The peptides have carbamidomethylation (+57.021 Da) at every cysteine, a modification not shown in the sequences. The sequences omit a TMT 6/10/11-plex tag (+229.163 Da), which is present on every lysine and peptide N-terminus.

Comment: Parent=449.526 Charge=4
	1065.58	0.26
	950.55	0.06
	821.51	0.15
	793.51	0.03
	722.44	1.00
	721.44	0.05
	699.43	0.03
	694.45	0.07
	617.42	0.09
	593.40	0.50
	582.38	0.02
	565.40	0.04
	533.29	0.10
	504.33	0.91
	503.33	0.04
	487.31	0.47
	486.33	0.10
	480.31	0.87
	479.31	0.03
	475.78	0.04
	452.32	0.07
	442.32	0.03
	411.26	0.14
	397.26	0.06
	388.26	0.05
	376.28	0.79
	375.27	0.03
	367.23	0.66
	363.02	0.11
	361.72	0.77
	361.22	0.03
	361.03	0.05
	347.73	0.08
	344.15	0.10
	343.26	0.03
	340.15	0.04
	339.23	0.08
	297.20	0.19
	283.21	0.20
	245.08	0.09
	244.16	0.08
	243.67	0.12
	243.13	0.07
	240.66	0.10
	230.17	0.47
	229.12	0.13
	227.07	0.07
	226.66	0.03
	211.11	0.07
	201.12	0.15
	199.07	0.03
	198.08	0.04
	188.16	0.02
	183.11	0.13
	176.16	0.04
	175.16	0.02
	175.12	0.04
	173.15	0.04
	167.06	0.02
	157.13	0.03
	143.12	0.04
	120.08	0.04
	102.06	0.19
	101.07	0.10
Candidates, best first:
- HLLEVEDLLQK	0.99
Modified residues: only the fixed ones
Chemical formula: C76[13C]8H141N17[15N]2O23
Monoisotopic mass: 1794.0657 Da
Bond coverage: 10 of 10
Observed mass: 1794.075 Da
Labelled peaks: b4 (722.44); y2 (504.33); b2 (480.31); y1 (376.28); b4²⁺ (361.72); b1 (367.23); b3 (593.40); y2-NH3 (487.31); tag ion (230.17); b7 (1065.58); E immonium (102.06); b3²⁺ (297.20); b5 (821.51); internal EV-CO (201.12); b5²⁺ (411.26); internal EV (229.12); y2-H2O (486.33); b7²⁺ (533.29); internal VED (344.15); Q immonium (101.07); b2²⁺ (240.66); internal ED (245.08); y3 (617.42); a1 (339.23); y2-NH3²⁺ (244.16); a4 (694.45); internal LE (243.13); internal ED-H2O (227.07); internal EV-H2O (211.11); a2 (452.32); b6 (950.55); a3 (565.40); b6²⁺ (475.78); a5 (793.51)

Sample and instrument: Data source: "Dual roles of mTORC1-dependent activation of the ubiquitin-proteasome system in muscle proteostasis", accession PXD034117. Taxonomy: Mus musculus. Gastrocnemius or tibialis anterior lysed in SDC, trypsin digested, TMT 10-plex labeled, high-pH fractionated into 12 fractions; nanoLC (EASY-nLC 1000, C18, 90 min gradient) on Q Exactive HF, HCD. Digestion protease: trypsin. MS used: Q Exactive HF.